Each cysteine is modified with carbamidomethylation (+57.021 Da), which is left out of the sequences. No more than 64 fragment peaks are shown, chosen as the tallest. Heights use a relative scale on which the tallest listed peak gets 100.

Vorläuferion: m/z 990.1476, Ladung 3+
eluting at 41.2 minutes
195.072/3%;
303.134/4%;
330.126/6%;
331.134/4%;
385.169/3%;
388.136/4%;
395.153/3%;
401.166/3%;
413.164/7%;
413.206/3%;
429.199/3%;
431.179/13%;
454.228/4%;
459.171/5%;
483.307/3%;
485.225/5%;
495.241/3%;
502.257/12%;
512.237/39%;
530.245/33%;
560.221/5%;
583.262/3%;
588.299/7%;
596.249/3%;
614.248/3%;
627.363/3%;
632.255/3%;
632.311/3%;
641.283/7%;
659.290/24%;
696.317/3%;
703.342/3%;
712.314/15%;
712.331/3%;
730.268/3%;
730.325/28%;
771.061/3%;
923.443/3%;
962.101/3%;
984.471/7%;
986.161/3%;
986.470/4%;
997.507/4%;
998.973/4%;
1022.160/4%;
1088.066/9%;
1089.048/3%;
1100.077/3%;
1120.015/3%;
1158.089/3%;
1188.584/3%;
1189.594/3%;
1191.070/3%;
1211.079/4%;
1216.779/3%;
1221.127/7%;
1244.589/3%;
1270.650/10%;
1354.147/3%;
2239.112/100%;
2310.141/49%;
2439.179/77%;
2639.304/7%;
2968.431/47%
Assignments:
1244.589 y(11)+
2239.112 y(21)+
2310.141 y(22)+
2439.179 y(23)+
2639.304 y(25)+
330.126 b(3)+
431.179 b(4)+
530.245 b(5)+
659.290 b(6)+
730.325 b(7)+
1211.079 y(23)-H2O++
413.164 b(4)-H2O+
512.237 b(5)-H2O+
641.283 b(6)-H2O+
712.314 b(7)-H2O+
984.471 precursor-NH3+++
2968.431 precursor+
385.169 int. DTPA
Likeliest peptide: AEETVEAPAEAVAEIVDTPAM[+15.9949]AEERPAR, toss-up
Observed mass: 2967.421 Da

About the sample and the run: Sampled organism(s): Caulobacter vibrioides NA1000. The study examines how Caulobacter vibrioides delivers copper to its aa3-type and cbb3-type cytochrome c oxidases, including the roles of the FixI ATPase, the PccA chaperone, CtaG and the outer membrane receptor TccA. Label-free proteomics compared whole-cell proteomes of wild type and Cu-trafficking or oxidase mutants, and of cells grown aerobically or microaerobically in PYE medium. Sample conditions: strain: NA1000; material: whole cells. The digesting enzyme was trypsin. Instrument of acquisition: timsTOF Pro.